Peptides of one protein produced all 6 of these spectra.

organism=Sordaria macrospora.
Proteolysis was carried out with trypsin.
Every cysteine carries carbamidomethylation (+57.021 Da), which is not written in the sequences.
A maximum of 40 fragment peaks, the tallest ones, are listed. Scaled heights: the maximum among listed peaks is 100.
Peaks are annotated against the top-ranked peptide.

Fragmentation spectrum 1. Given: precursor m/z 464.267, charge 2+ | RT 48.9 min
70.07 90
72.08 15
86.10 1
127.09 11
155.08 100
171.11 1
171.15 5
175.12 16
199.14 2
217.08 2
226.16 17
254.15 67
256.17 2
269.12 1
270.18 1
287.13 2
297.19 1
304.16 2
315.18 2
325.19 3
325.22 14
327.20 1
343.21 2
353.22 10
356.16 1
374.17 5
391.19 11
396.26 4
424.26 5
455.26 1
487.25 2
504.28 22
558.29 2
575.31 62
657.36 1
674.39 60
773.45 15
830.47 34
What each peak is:
mz,ion
175.12,y1 +R
304.16,y2 +E
391.19,y3 +S
504.28,y4 +L
575.31,y5 +A
674.39,y6 +V
773.45,y7 +V
830.47,y8 +G
155.08,b2 +PG
254.15,b3 +V
353.22,b4 +V
424.26,b5 +A
287.13,y2-NH3
374.17,y3-NH3
487.25,y4-NH3
558.29,y5-NH3
657.36,y6-NH3
127.09,a2
226.16,a3
325.22,a4
396.26,a5
455.26,parent-H2O^2
171.11,VA internal
171.15,VV-CO internal
199.14,VV internal
217.08,SE internal
256.17,GVV internal
270.18,VVA internal
327.20,GVVA internal
70.07,immonium P
72.08,immonium V
86.10,immonium L/I
What it could be:
1. PGVVALSER	0.99

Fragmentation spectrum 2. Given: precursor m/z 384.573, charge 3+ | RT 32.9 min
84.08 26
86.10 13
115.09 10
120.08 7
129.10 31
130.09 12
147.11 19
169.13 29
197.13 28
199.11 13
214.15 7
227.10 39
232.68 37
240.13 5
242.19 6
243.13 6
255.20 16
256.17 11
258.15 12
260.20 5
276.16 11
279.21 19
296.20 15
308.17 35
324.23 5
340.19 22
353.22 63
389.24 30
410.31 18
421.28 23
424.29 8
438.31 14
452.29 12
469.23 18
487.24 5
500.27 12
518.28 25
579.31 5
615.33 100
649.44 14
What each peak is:
mz,ion
147.11,y1 +K
276.16,y2 +E
389.24,y3 +L
518.28,y4 +E
615.33,y5 +P
308.17,y5^2
242.19,b2 +LK
438.31,b4 +PV
129.10,y1-H2O
130.09,y1-NH3
258.15,y2-H2O
500.27,y4-H2O
421.28,b4-NH3
410.31,a4
296.20,PVV internal
340.19,PEL internal
424.29,KPVV internal
469.23,PELE internal
84.08,immonium K-NH3
86.10,immonium L/I
What it could be:
1. LKPVVPELEK	0.99

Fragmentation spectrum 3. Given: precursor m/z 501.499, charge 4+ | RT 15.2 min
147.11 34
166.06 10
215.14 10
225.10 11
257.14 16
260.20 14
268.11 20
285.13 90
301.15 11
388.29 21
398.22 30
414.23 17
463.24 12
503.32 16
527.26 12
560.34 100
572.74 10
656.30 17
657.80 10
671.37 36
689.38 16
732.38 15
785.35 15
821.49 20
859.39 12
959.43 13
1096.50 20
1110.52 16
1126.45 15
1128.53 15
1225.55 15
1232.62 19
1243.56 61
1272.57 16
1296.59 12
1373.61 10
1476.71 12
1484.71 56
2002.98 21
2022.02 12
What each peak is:
mz,ion
147.11,y1 +K
260.20,y2 +I
388.29,y3 +K
503.32,y4 +N(deam)
560.34,y5 +G
689.38,y6 +E
1476.71,y14
285.13,b2 +FH
398.22,b3 +I
527.26,b4 +E
656.30,b5 +E
785.35,b6 +E
1128.53,b10
1243.56,b11 +D
657.80,b12^2 +A
671.37,y6-H2O
1110.52,b10-H2O
1225.55,b11-H2O
1296.59,b12-H2O
257.14,a2
301.15,GN(deam)K internal
414.23,GN(deam)KI internal
What it could be:
1. FHIEEEGKGTDAEGN(deam)KIK	0.90

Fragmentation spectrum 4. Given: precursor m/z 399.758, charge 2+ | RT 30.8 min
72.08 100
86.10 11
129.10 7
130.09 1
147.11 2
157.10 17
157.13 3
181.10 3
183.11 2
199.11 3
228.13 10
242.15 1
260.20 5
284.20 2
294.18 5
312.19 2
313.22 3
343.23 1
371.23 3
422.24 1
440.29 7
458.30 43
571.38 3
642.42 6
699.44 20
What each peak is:
mz,ion
147.11,y1 +K
260.20,y2 +I
458.30,y4 +PT
571.38,y5 +I
642.42,y6 +A
699.44,y7 +G
157.10,b2 +VG
228.13,b3 +A
130.09,y1-NH3
343.23,y3-H2O
440.29,y4-H2O
129.10,a2
181.10,PT-H2O internal
199.11,PT internal
242.15,GAI internal
294.18,IPT-H2O internal
312.19,IPT internal
72.08,immonium V
86.10,immonium L/I
What it could be:
1. VGAIPTIK	0.99

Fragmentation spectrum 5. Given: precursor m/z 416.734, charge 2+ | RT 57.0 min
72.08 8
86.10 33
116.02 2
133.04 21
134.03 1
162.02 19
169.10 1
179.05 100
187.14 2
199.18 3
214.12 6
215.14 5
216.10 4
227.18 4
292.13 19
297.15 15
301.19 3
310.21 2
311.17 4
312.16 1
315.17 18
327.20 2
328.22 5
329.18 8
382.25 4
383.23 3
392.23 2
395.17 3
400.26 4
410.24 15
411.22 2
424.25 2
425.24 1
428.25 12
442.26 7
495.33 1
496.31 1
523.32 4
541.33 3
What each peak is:
mz,ion
179.05,y1 +C
292.13,y2 +I
214.12,b2 +VN
315.17,b3 +T
428.25,b4 +L
541.33,b5 +I
297.15,b3-H2O
410.24,b4-H2O
411.22,b4-NH3
523.32,b5-H2O
400.26,a4
187.14,TL-CO internal
199.18,LI-CO internal
215.14,TL internal
216.10,NT internal
227.18,LI internal
310.21,TLI-H2O internal
311.17,NTL-H2O internal
328.22,TLI internal
329.18,NTL internal
442.26,NTLI internal
72.08,immonium V
86.10,immonium L/I
133.04,immonium C(cam)
What it could be:
1. VNTLIIC	0.98

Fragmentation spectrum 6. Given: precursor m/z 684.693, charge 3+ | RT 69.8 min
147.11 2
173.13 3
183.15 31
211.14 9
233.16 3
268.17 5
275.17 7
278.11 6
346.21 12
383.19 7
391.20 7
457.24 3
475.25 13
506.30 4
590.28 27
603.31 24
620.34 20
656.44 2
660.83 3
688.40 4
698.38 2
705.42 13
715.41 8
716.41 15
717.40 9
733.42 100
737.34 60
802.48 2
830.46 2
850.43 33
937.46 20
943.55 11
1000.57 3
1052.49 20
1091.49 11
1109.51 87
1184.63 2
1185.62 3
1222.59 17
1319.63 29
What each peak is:
mz,ion
147.11,y1 +K
275.17,y3 +GA
346.21,y4 +A
475.25,y5 +E
590.28,y6 +D
737.34,y7 +F
850.43,y8 +L
937.46,y9 +S
1052.49,y10 +N(deam)
1109.51,y11 +G
1222.59,y12 +I
1319.63,y13 +P
506.30,b4
620.34,b5 +N
733.42,b6 +I
830.46,b7 +P
943.55,b8 +I
1000.57,b9 +G
457.24,y5-H2O
1091.49,y11-H2O
603.31,b5-NH3
715.41,b6-H2O
716.41,b6-NH3
1184.63,b11-H2O
1185.62,b11-NH3
705.42,a6
802.48,a7
183.15,IP-CO internal
211.14,IP internal
268.17,PIG internal
278.11,YN internal
383.19,PIGN(deam) internal
391.20,LYN internal
What it could be:
1. KTLYNIPIGN(deam)SLFDEAGAK	0.99

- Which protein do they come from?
  Phosphoglycerate kinase (SMACR_03048, A0A8S8ZW14).

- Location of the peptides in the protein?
  VGAIPTIK (42-49), LKPVVPELEK (78-87), FHIEEEGKGTDAEGNKIK (124-141), VNTLIIC (231-237), KTLYNIPIGNSLFDEAGAK (246-264), PGVVALSER (409-417).

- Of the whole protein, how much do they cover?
  A total of 71 of 418 residues (17%).